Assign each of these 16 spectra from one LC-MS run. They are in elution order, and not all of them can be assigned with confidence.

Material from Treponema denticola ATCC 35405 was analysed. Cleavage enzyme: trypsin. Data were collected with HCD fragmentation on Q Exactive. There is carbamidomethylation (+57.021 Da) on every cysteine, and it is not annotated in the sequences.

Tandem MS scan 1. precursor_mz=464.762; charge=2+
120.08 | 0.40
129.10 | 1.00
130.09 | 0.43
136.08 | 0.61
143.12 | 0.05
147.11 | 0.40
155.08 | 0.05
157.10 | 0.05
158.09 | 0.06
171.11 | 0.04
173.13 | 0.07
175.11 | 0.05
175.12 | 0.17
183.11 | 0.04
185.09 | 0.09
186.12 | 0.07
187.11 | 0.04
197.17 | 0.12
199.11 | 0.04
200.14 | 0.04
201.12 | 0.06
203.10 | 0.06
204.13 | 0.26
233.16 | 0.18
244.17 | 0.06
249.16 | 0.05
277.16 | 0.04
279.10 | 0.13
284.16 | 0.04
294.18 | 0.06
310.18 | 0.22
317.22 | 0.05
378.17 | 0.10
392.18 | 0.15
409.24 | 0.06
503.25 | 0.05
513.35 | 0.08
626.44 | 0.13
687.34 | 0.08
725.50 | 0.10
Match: KIYDVYK
Confidence: firm, 98%
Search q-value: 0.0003
Peak labels: y1-H2O at 129.10; y1-NH3 at 130.09; immonium Y at 136.08; y1 at 147.11; y2 at 310.18; internal-YDV at 378.17; internal-IYD at 392.18; y3 at 409.24; b4-NH3 at 503.25; y5 at 687.34

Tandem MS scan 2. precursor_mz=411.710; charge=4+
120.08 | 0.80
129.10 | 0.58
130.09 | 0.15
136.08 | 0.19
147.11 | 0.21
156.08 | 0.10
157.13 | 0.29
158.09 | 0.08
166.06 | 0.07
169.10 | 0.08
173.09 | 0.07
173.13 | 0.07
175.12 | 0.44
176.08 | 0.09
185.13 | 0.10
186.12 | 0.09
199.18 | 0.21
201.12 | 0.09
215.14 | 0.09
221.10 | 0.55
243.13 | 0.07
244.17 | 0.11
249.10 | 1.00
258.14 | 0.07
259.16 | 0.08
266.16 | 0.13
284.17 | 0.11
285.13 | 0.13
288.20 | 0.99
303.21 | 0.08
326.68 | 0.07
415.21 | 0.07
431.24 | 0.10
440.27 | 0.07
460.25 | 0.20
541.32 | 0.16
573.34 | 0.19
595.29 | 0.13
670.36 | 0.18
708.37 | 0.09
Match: ALFNENGDIETHKR
Confidence: good, 90%
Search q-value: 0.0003
Peak labels: immonium F at 120.08; a2 at 157.13; y1-NH3 at 158.09; y1 at 175.12; b2 at 185.13; y2 at 303.21; y5-H2O++ at 326.68; y3 at 440.27; y4 at 541.32; y5 at 670.36

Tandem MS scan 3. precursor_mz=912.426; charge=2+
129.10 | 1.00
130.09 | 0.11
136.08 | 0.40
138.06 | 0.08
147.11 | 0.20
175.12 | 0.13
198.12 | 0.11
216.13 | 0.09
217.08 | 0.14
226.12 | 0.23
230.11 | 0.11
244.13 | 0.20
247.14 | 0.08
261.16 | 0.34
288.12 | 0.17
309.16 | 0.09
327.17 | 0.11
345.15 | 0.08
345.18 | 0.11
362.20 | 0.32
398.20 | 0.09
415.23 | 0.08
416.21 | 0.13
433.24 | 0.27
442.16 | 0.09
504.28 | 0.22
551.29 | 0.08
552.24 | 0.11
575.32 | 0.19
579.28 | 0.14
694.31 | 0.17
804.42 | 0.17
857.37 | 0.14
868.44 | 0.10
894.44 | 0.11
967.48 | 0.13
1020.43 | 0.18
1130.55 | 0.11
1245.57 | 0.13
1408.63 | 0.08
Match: KSEAYDYYTQAAATNK
Confidence: firm, 99%
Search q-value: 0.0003
Peak labels: y1-H2O at 129.10; y1-NH3 at 130.09; immonium Y at 136.08; y1 at 147.11; b2-H2O at 198.12; b2 at 216.13; internal-SE at 217.08; internal-TQ at 230.11; y2-NH3 at 244.13; y2 at 261.16; internal-SEA at 288.12; b3-H2O at 327.17; b3 at 345.18; y3 at 362.20; b4-H2O at 398.20; y4-H2O at 415.23; b4 at 416.21; y4 at 433.24; internal-YDY at 442.16; y5 at 504.28; b9-H2O++ at 552.24; y6 at 575.32; b5 at 579.28; b6 at 694.31; y8 at 804.42; b7 at 857.37; y9 at 967.48; b8 at 1020.43; y10 at 1130.55; y11 at 1245.57; y12 at 1408.63

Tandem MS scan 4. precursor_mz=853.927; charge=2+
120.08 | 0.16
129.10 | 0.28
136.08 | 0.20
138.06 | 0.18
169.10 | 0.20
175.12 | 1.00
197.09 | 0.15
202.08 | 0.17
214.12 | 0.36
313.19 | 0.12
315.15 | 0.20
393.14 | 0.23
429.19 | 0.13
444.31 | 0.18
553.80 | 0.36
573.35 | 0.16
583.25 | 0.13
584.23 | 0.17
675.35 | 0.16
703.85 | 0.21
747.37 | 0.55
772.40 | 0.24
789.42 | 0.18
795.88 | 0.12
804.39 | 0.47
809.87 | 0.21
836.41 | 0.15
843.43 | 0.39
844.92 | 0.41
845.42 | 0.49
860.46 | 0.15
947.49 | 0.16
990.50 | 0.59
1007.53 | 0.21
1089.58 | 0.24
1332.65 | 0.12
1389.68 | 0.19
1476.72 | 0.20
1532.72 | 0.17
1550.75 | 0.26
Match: VNSGGGEVFASEEIRR
Confidence: firm, 99%
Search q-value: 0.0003
Peak labels: immonium F at 120.08; y1 at 175.12; b2-NH3 at 197.09; internal-NS at 202.08; b2 at 214.12; y3 at 444.31; y9++ at 553.80; y4 at 573.35; b7-H2O at 583.25; b7-NH3 at 584.23; y12++ at 675.35; y13++ at 703.85; y14++ at 747.37; y6-NH3 at 772.40; y6 at 789.42; y15-NH3++ at 795.88; y15++ at 804.39; y7-NH3 at 843.43; p-H2O++ at 844.92; p-NH3++ at 845.42; y7 at 860.46; y8-NH3 at 990.50; y8 at 1007.53; y9-NH3 at 1089.58; y12-NH3 at 1332.65; y13-NH3 at 1389.68; y14-NH3 at 1476.72; b15 at 1532.72

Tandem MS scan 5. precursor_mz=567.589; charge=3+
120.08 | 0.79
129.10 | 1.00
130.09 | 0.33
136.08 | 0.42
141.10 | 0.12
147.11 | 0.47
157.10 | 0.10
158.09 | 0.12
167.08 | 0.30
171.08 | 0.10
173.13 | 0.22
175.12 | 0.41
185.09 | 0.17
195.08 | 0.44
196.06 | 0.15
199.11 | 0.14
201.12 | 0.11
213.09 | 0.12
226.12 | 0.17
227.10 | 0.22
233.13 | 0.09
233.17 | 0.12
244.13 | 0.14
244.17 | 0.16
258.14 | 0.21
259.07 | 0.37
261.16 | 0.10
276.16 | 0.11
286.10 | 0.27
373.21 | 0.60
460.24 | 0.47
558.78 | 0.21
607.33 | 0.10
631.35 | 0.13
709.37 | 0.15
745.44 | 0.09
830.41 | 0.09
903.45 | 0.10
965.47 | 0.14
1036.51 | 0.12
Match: EM[Oxidation]MDKFSENISPEK
Confidence: fair, 80%
Next best: EMM[Oxidation]DKFSENISPEK [speculative, 5%]
Peak labels (best match): immonium F at 120.08; y1-H2O at 129.10; y1-NH3 at 130.09; y1 at 147.11; b2-CH4SO at 213.09; y2-H2O at 258.14; b2-H2O at 259.07; y2 at 276.16; y3 at 373.21; y4 at 460.24; y8 at 903.45

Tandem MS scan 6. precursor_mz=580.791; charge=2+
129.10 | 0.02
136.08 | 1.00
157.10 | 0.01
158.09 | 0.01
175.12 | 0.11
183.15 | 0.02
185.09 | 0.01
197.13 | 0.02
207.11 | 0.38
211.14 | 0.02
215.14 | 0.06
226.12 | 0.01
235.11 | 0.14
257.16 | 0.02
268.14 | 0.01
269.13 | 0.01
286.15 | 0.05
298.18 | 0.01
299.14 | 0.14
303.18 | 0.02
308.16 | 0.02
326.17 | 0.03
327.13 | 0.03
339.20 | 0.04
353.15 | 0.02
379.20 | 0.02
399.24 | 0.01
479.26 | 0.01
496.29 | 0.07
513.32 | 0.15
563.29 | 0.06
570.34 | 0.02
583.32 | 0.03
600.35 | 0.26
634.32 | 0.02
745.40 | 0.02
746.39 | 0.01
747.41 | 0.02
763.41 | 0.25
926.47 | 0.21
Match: AYYYSPLQR
Confidence: firm, 99%
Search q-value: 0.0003
Peak labels: immonium Y at 136.08; internal-SP-CO at 157.10; y1-NH3 at 158.09; y1 at 175.12; internal-PL-CO at 183.15; internal-SP at 185.09; a2 at 207.11; internal-PL at 211.14; b2 at 235.11; y4++ at 257.16; y2-NH3 at 286.15; internal-SPL at 298.18; internal-YY-CO at 299.14; y2 at 303.18; internal-YY at 327.13; internal-PLQ at 339.20; y3-NH3 at 399.24; y4-NH3 at 496.29; y4 at 513.32; y5-NH3 at 583.32; y5 at 600.35; y6-H2O at 745.40; y6 at 763.41; y7 at 926.47
Likely interfering peptide: EITALAPSTMK, 2+, precursor 581.31. Ions: y3 at 379.20; y5 at 563.29; y6 at 634.32; y7 at 747.41

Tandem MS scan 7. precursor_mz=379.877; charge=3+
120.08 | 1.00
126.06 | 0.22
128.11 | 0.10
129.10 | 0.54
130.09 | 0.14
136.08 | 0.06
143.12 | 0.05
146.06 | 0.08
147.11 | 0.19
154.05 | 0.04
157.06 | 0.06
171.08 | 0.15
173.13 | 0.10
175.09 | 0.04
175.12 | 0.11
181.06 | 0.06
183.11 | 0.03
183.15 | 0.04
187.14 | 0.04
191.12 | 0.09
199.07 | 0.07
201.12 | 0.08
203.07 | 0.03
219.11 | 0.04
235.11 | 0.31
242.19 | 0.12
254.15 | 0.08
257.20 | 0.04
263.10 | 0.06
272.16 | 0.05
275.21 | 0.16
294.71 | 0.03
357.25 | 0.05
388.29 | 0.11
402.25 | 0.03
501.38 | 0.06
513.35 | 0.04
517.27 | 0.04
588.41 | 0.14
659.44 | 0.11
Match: ESDFASLLKK
Confidence: firm, 99%
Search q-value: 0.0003
Peak labels: immonium F at 120.08; y1-H2O at 129.10; y1-NH3 at 130.09; y1 at 147.11; internal-SL-CO at 173.13; internal-SL-H2O at 183.11; internal-FA-CO at 191.12; b2-H2O at 199.07; internal-SL at 201.12; internal-SD at 203.07; internal-FA at 219.11; internal-DF-CO at 235.11; internal-LK at 242.19; internal-ASL-H2O at 254.15; internal-DF at 263.10; internal-ASL at 272.16; y2 at 275.21; y5++ at 294.71; y3 at 388.29; y4 at 501.38; y5 at 588.41; y6 at 659.44

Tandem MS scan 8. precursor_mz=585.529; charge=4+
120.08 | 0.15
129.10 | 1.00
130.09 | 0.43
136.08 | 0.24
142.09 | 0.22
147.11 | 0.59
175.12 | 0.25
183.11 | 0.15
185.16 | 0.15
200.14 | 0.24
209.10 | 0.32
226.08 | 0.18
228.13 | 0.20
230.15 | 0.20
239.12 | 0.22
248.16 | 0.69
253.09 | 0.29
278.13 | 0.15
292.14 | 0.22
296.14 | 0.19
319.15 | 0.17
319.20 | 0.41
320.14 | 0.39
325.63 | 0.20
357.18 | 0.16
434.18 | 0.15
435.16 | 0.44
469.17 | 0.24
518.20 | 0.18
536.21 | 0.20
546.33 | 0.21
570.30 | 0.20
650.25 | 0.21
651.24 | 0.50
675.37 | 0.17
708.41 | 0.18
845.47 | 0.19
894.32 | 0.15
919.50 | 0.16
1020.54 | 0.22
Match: QAHDTDENLSAHTMLENLATK
Confidence: good, 90%
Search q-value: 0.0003
Peak labels: y1-H2O at 129.10; y1-NH3 at 130.09; y1 at 147.11; internal-NL-CO at 200.14; internal-AH at 209.10; internal-NL at 228.13; y2-H2O at 230.15; internal-HT at 239.12; y2 at 248.16; internal-HD at 253.09; internal-SAH-H2O at 278.13; internal-SAH at 296.14; b3-H2O at 319.15; y3 at 319.20; b3-NH3 at 320.14; b6-H2O++ at 325.63; internal-ENL at 357.18; b4-H2O at 434.18; b4-NH3 at 435.16; internal-HDTD at 469.17; b5-NH3 at 536.21; y5 at 546.33; y10-H2O++ at 570.30; b6-H2O at 650.25; b6-NH3 at 651.24; y6 at 675.37; b8-NH3 at 894.32; y8 at 919.50; y9 at 1020.54

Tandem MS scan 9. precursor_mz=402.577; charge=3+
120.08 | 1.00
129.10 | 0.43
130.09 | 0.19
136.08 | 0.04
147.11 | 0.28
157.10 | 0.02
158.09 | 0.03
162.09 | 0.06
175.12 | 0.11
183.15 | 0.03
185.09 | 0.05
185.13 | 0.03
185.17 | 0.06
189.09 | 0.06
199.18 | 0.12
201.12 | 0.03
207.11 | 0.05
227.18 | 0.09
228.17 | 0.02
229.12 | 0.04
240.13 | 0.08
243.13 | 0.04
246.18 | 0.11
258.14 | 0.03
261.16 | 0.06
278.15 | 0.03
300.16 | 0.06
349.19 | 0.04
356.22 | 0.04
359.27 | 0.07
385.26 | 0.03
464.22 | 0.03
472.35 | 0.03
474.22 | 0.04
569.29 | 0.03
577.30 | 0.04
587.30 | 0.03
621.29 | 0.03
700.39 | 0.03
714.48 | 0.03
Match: FSEKELILVK
Confidence: firm, 99%
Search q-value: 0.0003
Peak labels: immonium F at 120.08; y1-H2O at 129.10; y1-NH3 at 130.09; y1 at 147.11; internal-LI-CO at 199.18; a2 at 207.11; internal-LI at 227.18; y2-H2O at 228.17; internal-EK-H2O at 240.13; internal-EL at 243.13; y2 at 246.18; internal-EK at 258.14; internal-ELI at 356.22; y3 at 359.27; y4 at 472.35; internal-SEKE at 474.22; b5 at 621.29; y6 at 714.48

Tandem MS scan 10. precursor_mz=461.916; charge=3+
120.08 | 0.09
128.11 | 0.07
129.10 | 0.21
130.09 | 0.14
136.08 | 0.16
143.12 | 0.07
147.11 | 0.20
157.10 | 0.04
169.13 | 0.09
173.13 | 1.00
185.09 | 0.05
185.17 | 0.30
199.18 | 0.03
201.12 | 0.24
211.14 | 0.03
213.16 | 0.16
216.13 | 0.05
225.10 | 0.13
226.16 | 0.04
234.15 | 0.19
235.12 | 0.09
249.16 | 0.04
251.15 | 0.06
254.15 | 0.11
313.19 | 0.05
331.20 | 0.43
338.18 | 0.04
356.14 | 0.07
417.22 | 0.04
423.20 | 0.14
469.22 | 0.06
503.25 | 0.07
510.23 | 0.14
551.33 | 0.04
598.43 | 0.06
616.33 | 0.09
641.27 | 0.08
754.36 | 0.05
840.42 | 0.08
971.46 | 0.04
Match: SLVLMSHLGDPSK
Confidence: firm, 99%
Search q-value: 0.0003
Peak labels: y1-H2O at 129.10; y1-NH3 at 130.09; y1 at 147.11; y3-H2O++ at 157.10; a2 at 173.13; internal-PS at 185.09; internal-LV-CO at 185.17; b2 at 201.12; internal-LV at 213.16; y2-H2O at 216.13; internal-SH at 225.10; y2 at 234.15; internal-HL at 251.15; y3-H2O at 313.19; y3 at 331.20; internal-SHL at 338.18; internal-MSH at 356.14; internal-HLGD at 423.20; internal-LMSH at 469.22; y5 at 503.25; y6 at 616.33; y8 at 840.42; y9 at 971.46

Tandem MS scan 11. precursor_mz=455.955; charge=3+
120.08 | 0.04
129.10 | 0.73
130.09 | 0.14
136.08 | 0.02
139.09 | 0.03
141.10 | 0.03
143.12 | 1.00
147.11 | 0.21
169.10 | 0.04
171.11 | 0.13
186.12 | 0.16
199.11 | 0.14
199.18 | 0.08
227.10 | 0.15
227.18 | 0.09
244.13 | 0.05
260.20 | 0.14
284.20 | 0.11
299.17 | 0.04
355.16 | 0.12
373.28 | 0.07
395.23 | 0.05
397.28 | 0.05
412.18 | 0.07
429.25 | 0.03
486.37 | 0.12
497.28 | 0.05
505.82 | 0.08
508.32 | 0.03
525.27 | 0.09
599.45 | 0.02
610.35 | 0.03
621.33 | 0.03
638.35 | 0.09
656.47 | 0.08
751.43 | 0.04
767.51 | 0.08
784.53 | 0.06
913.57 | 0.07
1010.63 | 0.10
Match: GLGKPEQGILLLK
Confidence: firm, 99%
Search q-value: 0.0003
Peak labels: y1-H2O at 129.10; y1-NH3 at 130.09; a2 at 143.12; y1 at 147.11; b2 at 171.11; internal-GK at 186.12; internal-PE-CO at 199.11; internal-IL-CO at 199.18; internal-PE at 227.10; internal-IL at 227.18; y2 at 260.20; internal-GIL at 284.20; internal-QGI at 299.17; internal-PEQ at 355.16; y3 at 373.28; internal-GILL at 397.28; internal-PEQG at 412.18; y4 at 486.37; y9++ at 505.82; internal-PEQGI at 525.27; y5 at 599.45; internal-PEQGIL at 638.35; y6 at 656.47; y7-NH3 at 767.51; y7 at 784.53; y8 at 913.57; y9 at 1010.63

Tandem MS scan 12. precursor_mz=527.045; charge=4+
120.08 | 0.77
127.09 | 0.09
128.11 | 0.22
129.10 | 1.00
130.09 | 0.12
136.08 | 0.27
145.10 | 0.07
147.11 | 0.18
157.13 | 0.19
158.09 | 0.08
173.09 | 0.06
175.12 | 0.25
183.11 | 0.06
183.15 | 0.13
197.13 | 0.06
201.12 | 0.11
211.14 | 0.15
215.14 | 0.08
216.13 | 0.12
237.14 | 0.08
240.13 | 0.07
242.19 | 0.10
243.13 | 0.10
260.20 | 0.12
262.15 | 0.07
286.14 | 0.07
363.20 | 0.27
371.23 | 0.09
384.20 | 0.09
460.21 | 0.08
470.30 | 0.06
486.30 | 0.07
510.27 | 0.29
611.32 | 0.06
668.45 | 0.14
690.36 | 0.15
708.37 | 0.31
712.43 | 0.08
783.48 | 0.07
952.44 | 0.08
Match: LKEVLEILSKEDPTFTSR
Confidence: firm, 99%
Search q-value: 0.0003
Peak labels: immonium F at 120.08; y1-NH3 at 158.09; y1 at 175.12; internal-LS-H2O at 183.11; internal-LS at 201.12; internal-LE-CO at 215.14; internal-SK at 216.13; b2 at 242.19; internal-LE at 243.13; y2 at 262.15; y3 at 363.20; b3 at 371.23; internal-SKED at 460.21; b4 at 470.30; y4 at 510.27; y5 at 611.32; y6-H2O at 690.36; y6 at 708.37; b6 at 712.43; y8 at 952.44

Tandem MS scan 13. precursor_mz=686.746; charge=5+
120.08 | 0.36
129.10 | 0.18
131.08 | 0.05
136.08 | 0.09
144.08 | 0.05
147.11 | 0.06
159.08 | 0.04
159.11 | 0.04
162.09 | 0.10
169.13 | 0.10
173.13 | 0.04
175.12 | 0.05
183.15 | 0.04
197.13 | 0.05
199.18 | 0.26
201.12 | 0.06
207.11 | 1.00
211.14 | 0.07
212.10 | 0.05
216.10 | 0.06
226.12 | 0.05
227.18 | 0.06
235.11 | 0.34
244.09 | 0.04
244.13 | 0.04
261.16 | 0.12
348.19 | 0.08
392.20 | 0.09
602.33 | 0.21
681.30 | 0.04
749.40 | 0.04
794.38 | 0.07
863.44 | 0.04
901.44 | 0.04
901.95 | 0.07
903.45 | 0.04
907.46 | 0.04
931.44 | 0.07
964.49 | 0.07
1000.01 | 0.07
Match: SFLISADQAHALHPNYTEKNDITNFPLMNK
Confidence: good, 90%
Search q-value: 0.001
Peak labels: immonium F at 120.08; y1-H2O at 129.10; y2++ at 131.08; immonium Y at 136.08; y1 at 147.11; internal-SA at 159.08; internal-IS-CO at 173.13; internal-PL-CO at 183.15; internal-LI-CO at 199.18; internal-IS at 201.12; a2 at 207.11; internal-PL at 211.14; internal-PN at 212.10; internal-TN at 216.10; internal-LI at 227.18; b2 at 235.11; internal-DQ at 244.09; y2-NH3 at 244.13; y2 at 261.16; b3 at 348.19; y3 at 392.20; y5 at 602.33; y6 at 749.40; y7 at 863.44; y8 at 964.49

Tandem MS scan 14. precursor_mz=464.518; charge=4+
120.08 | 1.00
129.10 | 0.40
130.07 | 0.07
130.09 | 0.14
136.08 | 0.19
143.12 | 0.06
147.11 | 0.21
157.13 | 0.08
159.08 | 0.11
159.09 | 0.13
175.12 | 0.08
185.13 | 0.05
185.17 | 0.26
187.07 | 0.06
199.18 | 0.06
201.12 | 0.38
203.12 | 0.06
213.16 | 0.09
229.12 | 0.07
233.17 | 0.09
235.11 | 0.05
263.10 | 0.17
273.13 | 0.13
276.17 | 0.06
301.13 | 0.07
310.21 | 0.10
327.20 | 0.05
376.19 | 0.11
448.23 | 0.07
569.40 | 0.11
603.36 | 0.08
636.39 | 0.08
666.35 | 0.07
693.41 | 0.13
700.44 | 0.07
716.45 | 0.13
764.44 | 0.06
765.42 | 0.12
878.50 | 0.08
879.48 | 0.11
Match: VKDFLIIFDAGPGHVVK
Confidence: firm, 99%
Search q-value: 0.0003
Peak labels: immonium F at 120.08; y1-H2O at 129.10; y1-NH3 at 130.09; y1 at 147.11; internal-DFL at 376.19; b5 at 603.36; y6 at 636.39; y7 at 693.41; b6 at 716.45; y8 at 764.44; y16++ at 878.50; y9 at 879.48

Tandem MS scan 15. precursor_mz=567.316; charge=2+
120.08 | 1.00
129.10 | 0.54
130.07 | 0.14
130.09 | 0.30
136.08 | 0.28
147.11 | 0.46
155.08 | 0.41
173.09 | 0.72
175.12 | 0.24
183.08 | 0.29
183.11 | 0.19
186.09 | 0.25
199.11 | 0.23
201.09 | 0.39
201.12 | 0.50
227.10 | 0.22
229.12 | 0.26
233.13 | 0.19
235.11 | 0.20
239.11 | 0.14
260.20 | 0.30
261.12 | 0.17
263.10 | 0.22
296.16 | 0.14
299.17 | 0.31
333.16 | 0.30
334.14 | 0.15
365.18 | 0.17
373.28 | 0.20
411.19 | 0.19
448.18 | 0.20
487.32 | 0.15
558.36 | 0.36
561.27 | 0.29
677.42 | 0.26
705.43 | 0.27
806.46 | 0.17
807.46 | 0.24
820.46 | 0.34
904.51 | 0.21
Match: EALDFANLLK
Confidence: firm, 99%
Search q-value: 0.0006
Peak labels: immonium F at 120.08; y1-H2O at 129.10; y1-NH3 at 130.09; y1 at 147.11; a2 at 173.09; b2-H2O at 183.08; internal-AN at 186.09; b2 at 201.09; internal-LD-CO at 201.12; internal-LD at 229.12; internal-DF-CO at 235.11; y2 at 260.20; internal-DF at 263.10; b3-H2O at 296.16; internal-ANL at 299.17; internal-FAN at 333.16; internal-DFA at 334.14; y3 at 373.28; b4-H2O at 411.19; internal-DFAN at 448.18; y4 at 487.32; y5 at 558.36; y6 at 705.43; y7 at 820.46

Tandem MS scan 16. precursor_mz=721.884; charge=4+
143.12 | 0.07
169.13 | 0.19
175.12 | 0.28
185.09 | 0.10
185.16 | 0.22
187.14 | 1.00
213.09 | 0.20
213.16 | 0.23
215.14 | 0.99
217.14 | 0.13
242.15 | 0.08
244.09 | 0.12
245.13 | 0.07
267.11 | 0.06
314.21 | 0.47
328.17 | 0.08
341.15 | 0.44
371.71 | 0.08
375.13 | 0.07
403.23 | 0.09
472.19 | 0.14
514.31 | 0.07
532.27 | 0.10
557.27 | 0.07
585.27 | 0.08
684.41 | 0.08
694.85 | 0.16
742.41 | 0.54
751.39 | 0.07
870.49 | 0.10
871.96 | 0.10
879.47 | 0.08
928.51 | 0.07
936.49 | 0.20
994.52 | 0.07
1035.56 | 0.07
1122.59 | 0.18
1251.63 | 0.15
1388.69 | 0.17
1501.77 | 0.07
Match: TLVLMPDQMLLQIHESVGHPLEIDR
Confidence: firm, 99%
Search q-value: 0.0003
Peak labels: y1 at 175.12; internal-PD-CO at 185.09; internal-LV-CO at 185.16; a2 at 187.14; internal-PD at 213.09; internal-LV at 213.16; b2 at 215.14; internal-LM-CO at 217.14; internal-LQ at 242.15; internal-DQ at 244.09; internal-LM at 245.13; internal-HE at 267.11; b3 at 314.21; internal-PDQ at 341.15; y6++ at 371.71; internal-DQM at 375.13; y3 at 403.23; internal-MPDQ at 472.19; y4 at 532.27; internal-PDQML at 585.27; y12++ at 694.85; y6 at 742.41; y13++ at 751.39; y15++ at 871.96; y7 at 879.47; y16++ at 928.51; y8 at 936.49; b18-H2O++ at 994.52; y9 at 1035.56; y10 at 1122.59; y11 at 1251.63; y12 at 1388.69; y13 at 1501.77